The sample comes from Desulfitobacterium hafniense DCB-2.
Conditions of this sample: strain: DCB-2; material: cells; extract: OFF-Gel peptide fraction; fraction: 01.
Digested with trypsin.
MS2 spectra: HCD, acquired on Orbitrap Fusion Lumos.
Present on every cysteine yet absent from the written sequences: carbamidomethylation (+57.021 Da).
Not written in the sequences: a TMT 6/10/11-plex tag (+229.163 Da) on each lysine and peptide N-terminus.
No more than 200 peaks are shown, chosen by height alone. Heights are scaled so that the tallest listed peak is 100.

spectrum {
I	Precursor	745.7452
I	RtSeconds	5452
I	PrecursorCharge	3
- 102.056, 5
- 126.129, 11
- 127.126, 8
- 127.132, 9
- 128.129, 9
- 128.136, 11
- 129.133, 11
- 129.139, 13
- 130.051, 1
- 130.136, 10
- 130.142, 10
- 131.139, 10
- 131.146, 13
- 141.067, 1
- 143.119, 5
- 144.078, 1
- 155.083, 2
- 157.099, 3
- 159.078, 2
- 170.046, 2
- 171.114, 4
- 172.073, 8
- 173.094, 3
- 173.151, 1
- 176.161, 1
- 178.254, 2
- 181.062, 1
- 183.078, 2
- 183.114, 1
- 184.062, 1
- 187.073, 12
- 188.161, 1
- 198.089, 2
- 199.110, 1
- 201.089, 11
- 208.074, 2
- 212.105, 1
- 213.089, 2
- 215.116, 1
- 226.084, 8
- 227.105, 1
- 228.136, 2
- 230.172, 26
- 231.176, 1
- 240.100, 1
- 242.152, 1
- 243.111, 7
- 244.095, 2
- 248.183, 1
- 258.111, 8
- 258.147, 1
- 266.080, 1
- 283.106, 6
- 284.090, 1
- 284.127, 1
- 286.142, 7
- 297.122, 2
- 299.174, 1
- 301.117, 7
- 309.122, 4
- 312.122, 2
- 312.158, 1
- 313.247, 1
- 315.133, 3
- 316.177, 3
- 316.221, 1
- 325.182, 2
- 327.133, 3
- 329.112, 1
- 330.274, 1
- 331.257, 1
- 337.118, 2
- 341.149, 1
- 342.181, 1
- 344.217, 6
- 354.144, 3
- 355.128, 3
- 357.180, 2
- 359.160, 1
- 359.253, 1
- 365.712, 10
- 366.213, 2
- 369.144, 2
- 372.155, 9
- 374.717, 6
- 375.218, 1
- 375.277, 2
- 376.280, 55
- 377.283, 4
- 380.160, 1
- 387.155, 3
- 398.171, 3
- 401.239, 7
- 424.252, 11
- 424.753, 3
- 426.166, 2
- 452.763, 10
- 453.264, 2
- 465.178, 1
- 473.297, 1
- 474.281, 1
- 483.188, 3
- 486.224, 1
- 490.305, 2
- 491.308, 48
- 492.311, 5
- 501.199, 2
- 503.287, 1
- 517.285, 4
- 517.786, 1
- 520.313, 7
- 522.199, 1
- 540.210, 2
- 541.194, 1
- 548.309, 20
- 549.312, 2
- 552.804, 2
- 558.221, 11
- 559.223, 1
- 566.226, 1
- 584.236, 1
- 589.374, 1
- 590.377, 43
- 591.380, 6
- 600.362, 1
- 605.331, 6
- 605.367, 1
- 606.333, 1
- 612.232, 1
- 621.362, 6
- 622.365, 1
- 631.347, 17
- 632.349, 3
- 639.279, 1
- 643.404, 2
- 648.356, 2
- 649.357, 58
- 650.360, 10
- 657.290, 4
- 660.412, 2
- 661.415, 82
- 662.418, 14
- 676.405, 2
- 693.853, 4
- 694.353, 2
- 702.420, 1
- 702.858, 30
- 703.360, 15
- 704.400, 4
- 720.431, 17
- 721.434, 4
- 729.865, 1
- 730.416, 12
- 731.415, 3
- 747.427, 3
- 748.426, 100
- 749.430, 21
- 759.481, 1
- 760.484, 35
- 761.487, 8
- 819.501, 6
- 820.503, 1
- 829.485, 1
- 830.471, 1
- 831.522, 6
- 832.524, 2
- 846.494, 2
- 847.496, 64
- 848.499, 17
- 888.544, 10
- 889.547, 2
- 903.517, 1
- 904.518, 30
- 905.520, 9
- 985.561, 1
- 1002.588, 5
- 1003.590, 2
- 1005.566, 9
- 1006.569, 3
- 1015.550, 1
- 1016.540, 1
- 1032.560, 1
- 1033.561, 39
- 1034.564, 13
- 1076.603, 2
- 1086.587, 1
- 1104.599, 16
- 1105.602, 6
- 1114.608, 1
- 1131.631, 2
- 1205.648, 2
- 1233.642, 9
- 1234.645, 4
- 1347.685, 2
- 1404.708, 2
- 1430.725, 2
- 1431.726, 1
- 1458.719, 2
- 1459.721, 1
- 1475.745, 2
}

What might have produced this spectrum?
* NGFTVVGEAENGAVAVDK, probability 99%

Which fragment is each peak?
- 748.426: b5
- 661.415: y4
- 847.496: b6
- 649.357: b4
- 376.280: y1
- 491.308: y2
- 590.377: y3
- 1033.561: b8
- 760.484: y5
- 904.518: b7
- 230.172: cleaved tag
- 749.430: b5 isotope
- 548.309: b3
- 720.431: a5
- 848.499: b6 isotope
- 631.347: b4-H2O
- 1104.599: b9
- 662.418: y4 isotope
- 129.139: tag reporter
- 1034.564: b8 isotope
- 131.146: tag reporter
- 730.416: b5-H2O
- 187.073: int GE
- 201.089: int EA
- 126.129: tag reporter
- 129.133: tag reporter
- 128.136: tag reporter
- 130.142: tag reporter
- 130.136: tag reporter
- 131.139: tag reporter
- 650.360: b4 isotope
- 888.544: y7
- 128.129: tag reporter
- 1233.642: b10
- 127.132: tag reporter
- 372.155: int AENG
- 905.520: b7 isotope
- 1005.566: a8
- 127.126: tag reporter
- 172.073: int NG
- 226.084: int EN-H2O
- 258.111: int GEA
- 761.487: y5 isotope
- 286.142: int VGE
- 520.313: a3
- 243.111: int NGA
- 401.239: b2
- 301.117: int ENG
- 831.522: y6
- 591.380: y3 isotope
- 1105.602: b9 isotope
- 819.501: a6
- 621.362: a4
- 283.106: int ENG-H2O
- 344.217: b1
- 1002.588: y8
- 492.311: y2 isotope
- 143.119: int AV-CO
- 102.056: immonium E
- 1234.645: b10 isotope
- 377.283: y1 isotope
- 721.434: a5 isotope
- 171.114: int AV
- 157.099: int VG
- 315.133: int AEN
- 387.155: int GEAE
- 731.415: b5-H2O isotope
- 173.094: int EA-CO
- 632.349: b4-H2O isotope
- 1006.569: a8 isotope
- 889.547: y7 isotope
- 549.312: b3 isotope
- 244.095: int EN
- 159.078: int GE-CO
- 228.136: int GAV
- 183.078: int EA-H2O
- 357.180: int VGEA
- 297.122: int AEN-H2O
- 1131.631: y9
- 1458.719: b13-NH3
- 1003.590: y8 isotope
- 1076.603: a9
- 1205.648: a10
- 1404.708: b12
- 1347.685: b11
- 643.404: y4-H2O
- 1475.745: b13
- 832.524: y6 isotope
- 820.503: a6 isotope
- 144.078: int NG-CO
- 240.100: int GEA-H2O
- 342.181: int NGAV
- 830.471: b6-NH3
- 985.561: y8-NH3
- 231.176: cleaved tag isotope
- 829.485: b6-H2O
- 1016.540: b8-NH3
- 1086.587: b9-H2O
- 299.174: int GAVA
- 1459.721: b13-NH3 isotope
- 474.281: y2-NH3
- 359.253: y1-NH3
- 1114.608: y9-NH3
- 473.297: y2-H2O
- 622.365: a4 isotope
- 316.221: a1
- 242.152: int AVA
- 1015.550: b8-H2O

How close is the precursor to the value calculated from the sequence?
Error +8.5 ppm vs. calculated m/z 745.7389.